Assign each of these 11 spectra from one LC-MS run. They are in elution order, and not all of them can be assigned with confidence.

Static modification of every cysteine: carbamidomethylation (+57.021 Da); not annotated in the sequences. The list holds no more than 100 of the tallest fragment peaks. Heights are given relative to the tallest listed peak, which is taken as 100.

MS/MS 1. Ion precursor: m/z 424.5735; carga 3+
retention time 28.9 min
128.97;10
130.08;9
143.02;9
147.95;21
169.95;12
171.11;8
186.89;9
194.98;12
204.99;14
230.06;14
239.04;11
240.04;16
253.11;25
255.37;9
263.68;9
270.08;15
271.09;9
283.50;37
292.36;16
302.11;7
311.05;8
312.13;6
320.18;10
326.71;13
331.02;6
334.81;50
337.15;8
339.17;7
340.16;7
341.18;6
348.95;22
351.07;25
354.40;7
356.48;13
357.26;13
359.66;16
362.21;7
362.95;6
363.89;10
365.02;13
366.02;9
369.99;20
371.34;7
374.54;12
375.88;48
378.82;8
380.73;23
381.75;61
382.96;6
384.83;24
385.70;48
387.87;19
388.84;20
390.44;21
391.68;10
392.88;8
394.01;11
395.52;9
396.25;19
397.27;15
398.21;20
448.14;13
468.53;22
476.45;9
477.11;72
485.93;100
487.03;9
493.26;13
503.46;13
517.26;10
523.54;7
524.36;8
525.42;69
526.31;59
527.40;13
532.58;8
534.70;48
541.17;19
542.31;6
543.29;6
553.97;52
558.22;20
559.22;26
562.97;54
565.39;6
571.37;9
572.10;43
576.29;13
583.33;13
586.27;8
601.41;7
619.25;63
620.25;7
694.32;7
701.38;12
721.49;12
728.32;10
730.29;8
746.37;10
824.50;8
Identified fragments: y1 at 147.95, y2 at 204.99, y3 at 320.18, y4 at 448.14, y5 at 576.29, y7 at 746.37, y9+++ at 334.81, b2 at 270.08, b3 at 398.21, b4++ at 263.68, b5 at 583.33, b6++ at 348.95, b7 at 824.50, b8++ at 477.11, b9++ at 534.70, b10++ at 562.97, b10+++ at 375.88, y3-H2O at 302.11, b5-H2O at 565.39, b9-H2O++ at 525.42, b10-H2O++ at 553.97, b5++ or y8+++ at 292.36
Best hit: LRQKGLQKN[Deamidated]GE - confident
Organism: Schizosaccharomyces pombe; Stretches of unproven order: L1-R2

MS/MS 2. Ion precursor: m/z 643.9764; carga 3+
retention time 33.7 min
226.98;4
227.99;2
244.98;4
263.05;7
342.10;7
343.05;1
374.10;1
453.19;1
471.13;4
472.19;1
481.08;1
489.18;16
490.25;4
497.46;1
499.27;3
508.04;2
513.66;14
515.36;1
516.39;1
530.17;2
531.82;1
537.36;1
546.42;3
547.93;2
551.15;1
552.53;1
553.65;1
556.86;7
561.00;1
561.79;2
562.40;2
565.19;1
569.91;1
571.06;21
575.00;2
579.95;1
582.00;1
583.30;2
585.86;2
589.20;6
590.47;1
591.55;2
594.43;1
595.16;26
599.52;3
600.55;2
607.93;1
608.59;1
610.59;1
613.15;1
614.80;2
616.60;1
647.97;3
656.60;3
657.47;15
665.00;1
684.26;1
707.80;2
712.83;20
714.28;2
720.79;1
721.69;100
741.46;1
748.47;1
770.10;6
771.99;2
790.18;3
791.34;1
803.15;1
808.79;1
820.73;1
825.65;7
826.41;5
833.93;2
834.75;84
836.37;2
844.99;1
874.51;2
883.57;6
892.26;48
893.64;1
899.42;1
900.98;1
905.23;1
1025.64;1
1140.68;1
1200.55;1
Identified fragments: y2 at 263.05, y4 at 489.18, y7 at 790.18, b10++ at 571.06, b11++ at 599.52, b13++ at 721.69, b14++ at 770.10, b15++ at 834.75, b16++ at 892.26, b16+++ at 595.16, y2-H2O at 244.98, y4-H2O at 471.13, b12-H2O++ at 647.97, a3 at 342.10, b9++ or b14+++ at 513.66, b13-NH3++ or b13-H2O++ at 712.83, y4-H2O M+1 at 472.19, y4 M+1 at 490.25, y7 M+1 at 791.34
Best hit: IKKNSARQVN[Deamidated]GDEPEDE - fairly confident
Organism: Schizosaccharomyces pombe; Stretches of unproven order: I1-N10, D12-E13

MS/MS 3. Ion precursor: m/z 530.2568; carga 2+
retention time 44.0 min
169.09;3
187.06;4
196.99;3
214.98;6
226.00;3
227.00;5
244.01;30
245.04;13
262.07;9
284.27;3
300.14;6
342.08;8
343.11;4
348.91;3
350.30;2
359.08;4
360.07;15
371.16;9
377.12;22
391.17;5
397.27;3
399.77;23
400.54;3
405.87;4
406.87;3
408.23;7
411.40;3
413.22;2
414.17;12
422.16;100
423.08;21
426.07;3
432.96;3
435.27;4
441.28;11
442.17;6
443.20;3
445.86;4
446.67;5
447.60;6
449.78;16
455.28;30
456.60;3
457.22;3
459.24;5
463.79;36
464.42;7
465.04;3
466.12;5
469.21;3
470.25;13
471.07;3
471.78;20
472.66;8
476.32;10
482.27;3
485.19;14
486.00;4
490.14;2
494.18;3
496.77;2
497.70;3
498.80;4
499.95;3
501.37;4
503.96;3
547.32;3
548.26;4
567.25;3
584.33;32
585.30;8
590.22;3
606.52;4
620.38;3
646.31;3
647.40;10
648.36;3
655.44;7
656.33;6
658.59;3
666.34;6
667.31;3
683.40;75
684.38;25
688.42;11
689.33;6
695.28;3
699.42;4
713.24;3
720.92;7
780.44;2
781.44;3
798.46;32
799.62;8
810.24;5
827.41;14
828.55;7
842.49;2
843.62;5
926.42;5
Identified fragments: y2 at 262.07, y3 at 377.12, y4 at 476.32, y5 at 590.22, b3 at 371.16, b4 at 470.25, b5 at 584.33, b6 at 683.40, b7 at 798.46, b7++ at 399.77, b8 at 926.42, b8++ at 463.79, y2-H2O at 244.01, y3-H2O at 359.08, y3-NH3 at 360.07, y7-H2O at 827.41, y7-H2O++ at 414.17, y8-H2O++ at 471.78, b5-NH3 at 567.25, b6-NH3 at 666.34, b7-H2O at 780.44, b7-NH3 at 781.44, a2 at 187.06, b4 M+1 at 471.07, b5 M+1 at 585.30, b6-NH3 M+1 at 667.31, b6 M+1 at 684.38, b7 M+1 at 799.62, y7-H2O M+1 at 828.55
Best hit: VDRVNVDQD - confident
Organism: Schizosaccharomyces pombe; Stretches of unproven order: V1-R3

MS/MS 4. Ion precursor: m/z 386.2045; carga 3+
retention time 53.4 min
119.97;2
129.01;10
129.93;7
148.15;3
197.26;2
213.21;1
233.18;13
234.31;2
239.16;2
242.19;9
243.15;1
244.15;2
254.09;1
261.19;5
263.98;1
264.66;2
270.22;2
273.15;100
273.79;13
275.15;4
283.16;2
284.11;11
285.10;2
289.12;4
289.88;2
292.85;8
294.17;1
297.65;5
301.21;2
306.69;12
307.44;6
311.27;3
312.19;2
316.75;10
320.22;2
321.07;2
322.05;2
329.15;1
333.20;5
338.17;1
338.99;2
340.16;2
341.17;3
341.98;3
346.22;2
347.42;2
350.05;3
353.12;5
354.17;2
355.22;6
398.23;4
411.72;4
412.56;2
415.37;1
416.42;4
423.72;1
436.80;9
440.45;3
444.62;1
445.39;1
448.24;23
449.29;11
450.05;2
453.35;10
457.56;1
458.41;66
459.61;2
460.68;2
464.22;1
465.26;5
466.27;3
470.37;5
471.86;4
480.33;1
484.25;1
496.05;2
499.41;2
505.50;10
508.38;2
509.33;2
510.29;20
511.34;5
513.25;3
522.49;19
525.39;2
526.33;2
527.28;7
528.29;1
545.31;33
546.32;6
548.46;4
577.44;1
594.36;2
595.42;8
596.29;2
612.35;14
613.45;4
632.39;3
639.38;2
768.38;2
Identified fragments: y1 at 148.15, y3 at 333.20, y4 at 448.24, y5 at 545.31, y5++ at 273.15, y6 at 632.39, y6++ at 316.75, y8++ at 458.41, y9++ at 522.49, b2 at 242.19, b5 at 612.35, b5++ at 306.69, b9++ at 505.50, a3 at 311.27, y5 M+1 at 546.32, b5 M+1 at 613.45
Best hit: LKPWSPN[Deamidated]GKE - confident
Organism: Schizosaccharomyces pombe; Stretches of unproven order: P3-W4, G8-K9

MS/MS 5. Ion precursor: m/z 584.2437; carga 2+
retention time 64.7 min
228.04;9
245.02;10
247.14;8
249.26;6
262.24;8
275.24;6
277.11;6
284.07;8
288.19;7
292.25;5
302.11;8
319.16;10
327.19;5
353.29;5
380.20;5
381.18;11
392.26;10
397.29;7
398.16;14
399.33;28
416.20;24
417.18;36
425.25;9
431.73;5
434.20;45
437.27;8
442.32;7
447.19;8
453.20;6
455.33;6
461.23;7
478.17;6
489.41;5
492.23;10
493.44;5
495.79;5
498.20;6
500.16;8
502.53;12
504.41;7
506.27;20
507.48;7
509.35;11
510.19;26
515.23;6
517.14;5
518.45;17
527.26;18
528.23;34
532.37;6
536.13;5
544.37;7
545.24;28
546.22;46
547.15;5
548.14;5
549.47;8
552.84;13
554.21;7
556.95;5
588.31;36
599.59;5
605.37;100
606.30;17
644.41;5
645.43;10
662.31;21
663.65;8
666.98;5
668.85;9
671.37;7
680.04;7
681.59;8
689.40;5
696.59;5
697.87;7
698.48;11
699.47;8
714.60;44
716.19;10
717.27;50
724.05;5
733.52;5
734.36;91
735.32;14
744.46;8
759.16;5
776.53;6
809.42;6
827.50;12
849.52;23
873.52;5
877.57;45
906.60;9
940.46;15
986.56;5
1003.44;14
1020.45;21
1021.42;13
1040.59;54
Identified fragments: y2 at 262.24, y3 at 319.16, y4 at 434.20, y6 at 662.31, b2 at 277.11, b3 at 392.26, b4 at 506.27, b5 at 605.37, b6 at 734.36, b7 at 849.52, b9 at 1020.45, y3-NH3 at 302.11, y4-H2O at 416.20, y4-NH3 at 417.18, y5-H2O at 545.24, y5-NH3 at 546.22, b5-NH3 at 588.31, b9-NH3 at 1003.44, a2 at 249.26, a4 at 478.17, y5-NH3 M+1 at 547.15, b5 M+1 at 606.30, b6 M+1 at 735.32, b9 M+1 at 1021.42
Best hit: LYDNVEN[Deamidated]GNE - confident
Organism: Schizosaccharomyces pombe; Stretches of unproven order: L1-Y2

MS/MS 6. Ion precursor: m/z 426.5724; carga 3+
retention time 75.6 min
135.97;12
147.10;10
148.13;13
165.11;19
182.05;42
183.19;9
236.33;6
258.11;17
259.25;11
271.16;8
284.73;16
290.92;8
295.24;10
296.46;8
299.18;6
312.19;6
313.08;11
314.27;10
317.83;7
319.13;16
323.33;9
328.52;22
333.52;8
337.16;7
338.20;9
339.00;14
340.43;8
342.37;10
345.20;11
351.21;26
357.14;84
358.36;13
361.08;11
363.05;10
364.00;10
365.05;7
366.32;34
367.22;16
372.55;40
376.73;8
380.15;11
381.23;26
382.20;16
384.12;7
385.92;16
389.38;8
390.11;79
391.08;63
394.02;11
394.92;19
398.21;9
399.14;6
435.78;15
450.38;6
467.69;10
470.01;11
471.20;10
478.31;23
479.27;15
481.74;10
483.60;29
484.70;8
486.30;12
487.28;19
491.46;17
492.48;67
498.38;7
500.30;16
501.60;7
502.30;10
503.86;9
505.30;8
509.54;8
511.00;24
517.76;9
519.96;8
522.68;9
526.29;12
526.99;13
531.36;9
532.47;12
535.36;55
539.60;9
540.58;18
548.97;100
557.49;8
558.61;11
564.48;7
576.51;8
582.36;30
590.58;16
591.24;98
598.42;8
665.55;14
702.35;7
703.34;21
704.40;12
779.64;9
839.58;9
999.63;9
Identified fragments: y1 at 182.05, y2 at 295.24, y4 at 564.48, y5++ at 333.52, y8++ at 511.00, y9++ at 591.24, b2 at 258.11, b7++ at 435.78, b8++ at 492.48, b9++ at 548.97, b9+++ at 366.32, y6++ or y3-H2O at 390.11, immonium Y at 135.97
Best hit: PCKINTRLLY - confident
Organism: Schizosaccharomyces pombe; Stretches of unproven order: K3-N5

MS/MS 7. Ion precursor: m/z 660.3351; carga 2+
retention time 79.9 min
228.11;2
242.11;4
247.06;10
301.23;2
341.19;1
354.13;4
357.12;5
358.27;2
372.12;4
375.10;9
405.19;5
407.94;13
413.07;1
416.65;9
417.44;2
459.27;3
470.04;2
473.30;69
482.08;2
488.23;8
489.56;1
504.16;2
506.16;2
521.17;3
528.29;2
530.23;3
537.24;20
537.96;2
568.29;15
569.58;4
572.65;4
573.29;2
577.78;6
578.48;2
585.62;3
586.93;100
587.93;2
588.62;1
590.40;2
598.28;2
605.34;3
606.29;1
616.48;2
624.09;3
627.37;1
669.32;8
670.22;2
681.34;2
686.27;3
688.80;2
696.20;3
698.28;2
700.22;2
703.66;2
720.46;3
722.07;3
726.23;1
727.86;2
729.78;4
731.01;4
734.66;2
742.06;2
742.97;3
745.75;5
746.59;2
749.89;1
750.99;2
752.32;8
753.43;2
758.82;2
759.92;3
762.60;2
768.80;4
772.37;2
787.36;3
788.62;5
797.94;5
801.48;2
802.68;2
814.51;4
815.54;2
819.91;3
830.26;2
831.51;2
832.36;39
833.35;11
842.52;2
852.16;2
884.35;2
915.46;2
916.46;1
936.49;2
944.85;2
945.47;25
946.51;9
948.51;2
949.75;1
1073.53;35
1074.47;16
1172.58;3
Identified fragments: y2 at 247.06, y3 at 375.10, y4 at 488.23, y6 at 752.32, y8 at 948.51, b2 at 301.23, b3 at 372.12, b5 at 568.29, b6 at 669.32, b7 at 832.36, b7++ at 416.65, b8 at 945.47, b8++ at 473.30, b9 at 1073.53, b9++ at 537.24, b10 at 1172.58, b10++ at 586.93, y3-H2O at 357.12, b3-H2O at 354.13, b7-H2O++ at 407.94, b6 M+1 at 670.22, y6 M+1 at 753.43, b7 M+1 at 833.35, b8 M+1 at 946.51, b9 M+1 at 1074.47
Best hit: HYAPVTYIQVE - confident
Organism: Staphylococcus aureus; Stretches of unproven order: H1-Y2, P4-V5

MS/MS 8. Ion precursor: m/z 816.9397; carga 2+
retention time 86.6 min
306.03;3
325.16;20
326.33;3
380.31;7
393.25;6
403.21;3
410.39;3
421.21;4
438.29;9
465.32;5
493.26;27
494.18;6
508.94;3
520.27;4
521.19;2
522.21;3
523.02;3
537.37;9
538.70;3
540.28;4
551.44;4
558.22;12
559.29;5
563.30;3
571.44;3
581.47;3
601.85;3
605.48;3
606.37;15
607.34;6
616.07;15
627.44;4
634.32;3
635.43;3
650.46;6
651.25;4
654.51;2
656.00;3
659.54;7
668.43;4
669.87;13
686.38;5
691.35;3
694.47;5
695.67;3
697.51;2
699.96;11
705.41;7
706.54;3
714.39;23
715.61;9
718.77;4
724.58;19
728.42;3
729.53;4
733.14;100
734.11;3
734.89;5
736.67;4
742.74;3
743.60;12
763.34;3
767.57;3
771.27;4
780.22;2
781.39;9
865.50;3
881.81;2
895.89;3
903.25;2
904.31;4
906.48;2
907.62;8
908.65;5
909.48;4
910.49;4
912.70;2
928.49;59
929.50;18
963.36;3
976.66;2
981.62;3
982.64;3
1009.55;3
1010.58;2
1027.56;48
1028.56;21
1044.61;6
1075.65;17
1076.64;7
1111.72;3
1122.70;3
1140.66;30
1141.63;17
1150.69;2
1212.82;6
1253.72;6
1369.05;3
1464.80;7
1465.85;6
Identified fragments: y4 at 421.21, y5 at 558.22, y6 at 714.39, y8 at 928.49, y9 at 1027.56, y10 at 1140.66, y11 at 1253.72, y13 at 1464.80, y13++ at 733.14, b4 at 380.31, b5 at 493.26, b6 at 606.37, b7 at 705.41, b10 at 1075.65, b11 at 1212.82, b13++ at 699.96, b14++ at 743.60, y4-H2O at 403.21, y5-H2O at 540.28, y8-H2O at 910.49, y9-H2O at 1009.55, y10-H2O at 1122.70, a5 at 465.32, b5 M+1 at 494.18, y5 M+1 at 559.29, b6 M+1 at 607.34, b7 M+1 at 706.54, y8 M+1 at 929.50, y9 M+1 at 1028.56, b10 M+1 at 1076.64, y10 M+1 at 1141.63, y13 M+1 at 1465.85
Best hit: [Delta:H(2)C(2)]-AAPNLLVLTRHGESE - fairly confident
Organism: Schizosaccharomyces pombe; Stretches of unproven order: A1-A2, P3-N4, L8-T9, G12-E13

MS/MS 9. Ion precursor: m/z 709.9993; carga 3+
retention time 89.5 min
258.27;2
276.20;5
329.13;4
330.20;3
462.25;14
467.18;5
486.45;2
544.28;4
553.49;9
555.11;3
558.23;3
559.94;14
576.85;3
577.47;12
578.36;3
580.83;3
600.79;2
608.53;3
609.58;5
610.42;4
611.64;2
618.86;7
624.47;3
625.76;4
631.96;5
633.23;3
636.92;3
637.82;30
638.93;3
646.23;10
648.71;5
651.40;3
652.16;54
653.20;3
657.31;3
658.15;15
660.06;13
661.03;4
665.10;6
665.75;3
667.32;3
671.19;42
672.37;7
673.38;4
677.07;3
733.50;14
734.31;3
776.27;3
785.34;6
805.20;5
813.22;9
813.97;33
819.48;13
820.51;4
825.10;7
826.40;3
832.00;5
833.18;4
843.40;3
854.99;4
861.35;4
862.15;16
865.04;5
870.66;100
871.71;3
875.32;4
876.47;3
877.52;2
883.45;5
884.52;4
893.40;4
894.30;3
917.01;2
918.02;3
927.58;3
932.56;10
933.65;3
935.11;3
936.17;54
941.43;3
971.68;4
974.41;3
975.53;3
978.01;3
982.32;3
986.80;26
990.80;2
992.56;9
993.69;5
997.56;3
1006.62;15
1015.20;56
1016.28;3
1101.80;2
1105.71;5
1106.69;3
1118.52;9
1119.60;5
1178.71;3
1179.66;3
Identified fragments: y2 at 276.20, y4 at 462.25, y5 at 577.47, y7 at 819.48, y8 at 932.56, y9 at 1118.52, y9++ at 559.94, y11++ at 660.06, y12++ at 733.50, y13++ at 813.22, y14++ at 870.66, y15++ at 936.17, y16++ at 986.80, y16+++ at 658.15, y17++ at 1015.20, b8-H2O at 893.40, b9-H2O at 992.56, b6-NH3 or b11-H2O++ at 646.23, y5 M+1 at 578.36, y7 M+1 at 820.51, b8-H2O M+1 at 894.30, y8 M+1 at 933.65, b9-H2O M+1 at 993.69, y9 M+1 at 1119.60
Best hit: VGTMNCFTVWINKN[Deamidated]GEKE - fairly confident
Organism: Schizosaccharomyces pombe; Stretches of unproven order: T8-V9, N12-K13, G15-E16, K17-E18

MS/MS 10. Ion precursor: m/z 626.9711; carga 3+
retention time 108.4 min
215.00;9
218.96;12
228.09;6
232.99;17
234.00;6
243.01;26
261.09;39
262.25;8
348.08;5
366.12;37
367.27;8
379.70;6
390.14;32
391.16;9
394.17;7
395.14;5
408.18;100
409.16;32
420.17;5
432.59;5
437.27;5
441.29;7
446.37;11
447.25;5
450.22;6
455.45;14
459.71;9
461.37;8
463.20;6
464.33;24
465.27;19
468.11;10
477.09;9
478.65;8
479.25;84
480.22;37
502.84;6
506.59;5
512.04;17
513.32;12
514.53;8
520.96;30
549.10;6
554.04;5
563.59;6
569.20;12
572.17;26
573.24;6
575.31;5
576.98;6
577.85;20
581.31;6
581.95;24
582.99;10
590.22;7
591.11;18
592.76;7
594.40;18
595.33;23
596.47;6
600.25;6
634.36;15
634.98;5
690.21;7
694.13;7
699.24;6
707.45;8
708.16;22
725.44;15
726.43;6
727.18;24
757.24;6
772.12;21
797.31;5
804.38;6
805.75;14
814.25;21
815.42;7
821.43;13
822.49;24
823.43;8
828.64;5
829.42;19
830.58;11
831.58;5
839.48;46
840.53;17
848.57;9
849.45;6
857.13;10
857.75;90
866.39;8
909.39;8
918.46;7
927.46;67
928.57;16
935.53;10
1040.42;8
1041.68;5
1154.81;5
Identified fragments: y6 at 725.44, y7 at 839.48, y8++ at 477.09, b8 at 814.25, b9 at 927.46, b9++ at 464.33, b10 at 1040.42, b10++ at 520.96, b11++ at 577.85, b12++ at 634.36, b13++ at 708.16, b14++ at 772.12, b16++ at 857.75, b16+++ at 572.17, y5-H2O at 594.40, y5-NH3 at 595.33, y6-H2O at 707.45, y7-H2O at 821.43, y7-NH3 at 822.49, b9-H2O++ at 455.45, b16-H2O++ at 848.57, y5-NH3 M+1 at 596.47, y6 M+1 at 726.43, b8 M+1 at 815.42, y7-NH3 M+1 at 823.43, y7 M+1 at 840.53, b9 M+1 at 928.57
Best hit: NHDSSTN[Deamidated]GLINLFKNGF - leaning; N[Deamidated]HDSSTNGLINLFKNGF - doubtful
Organism: Schizosaccharomyces pombe

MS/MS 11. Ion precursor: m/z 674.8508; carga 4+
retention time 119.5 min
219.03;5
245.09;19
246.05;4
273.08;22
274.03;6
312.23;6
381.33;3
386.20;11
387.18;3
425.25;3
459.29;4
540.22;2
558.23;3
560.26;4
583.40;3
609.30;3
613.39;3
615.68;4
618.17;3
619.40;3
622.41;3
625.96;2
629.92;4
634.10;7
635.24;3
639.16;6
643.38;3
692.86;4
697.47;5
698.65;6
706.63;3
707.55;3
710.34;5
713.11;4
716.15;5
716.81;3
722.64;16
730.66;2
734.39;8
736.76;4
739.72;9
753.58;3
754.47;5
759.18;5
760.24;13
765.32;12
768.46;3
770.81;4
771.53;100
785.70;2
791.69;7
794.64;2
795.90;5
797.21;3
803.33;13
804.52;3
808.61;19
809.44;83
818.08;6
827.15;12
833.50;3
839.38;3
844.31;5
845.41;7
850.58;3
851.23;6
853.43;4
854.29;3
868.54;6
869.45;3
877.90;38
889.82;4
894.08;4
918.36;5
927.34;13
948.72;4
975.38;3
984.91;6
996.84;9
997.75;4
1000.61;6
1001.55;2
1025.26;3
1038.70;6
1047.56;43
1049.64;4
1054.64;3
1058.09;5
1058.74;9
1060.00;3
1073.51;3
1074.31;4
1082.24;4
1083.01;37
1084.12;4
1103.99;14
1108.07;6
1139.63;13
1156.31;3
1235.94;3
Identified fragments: y2 at 219.03, y9 at 833.50, y16++ at 827.15, y17++ at 877.90, y18++ at 927.34, y22+++ at 771.53, b2 at 273.08, b3 at 386.20, b6 at 697.47, b7 at 844.31, a2 at 245.09, b3 M+1 at 387.18
Best hit: [Delta:H(2)C(2)]-VFLPVDFVTADKFDKDAKVGSATAE - leaning

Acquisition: Species: Schizosaccharomyces pombe OY26. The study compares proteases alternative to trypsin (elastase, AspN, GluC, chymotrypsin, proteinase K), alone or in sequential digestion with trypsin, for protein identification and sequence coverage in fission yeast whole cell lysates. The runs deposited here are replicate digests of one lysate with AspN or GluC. The proteins were cleaved with Glu-C. Peptides were fragmented with CID and the spectra were recorded on LTQ Orbitrap Elite. Fragments were measured at unit resolution, so match them within 0.5 m/z.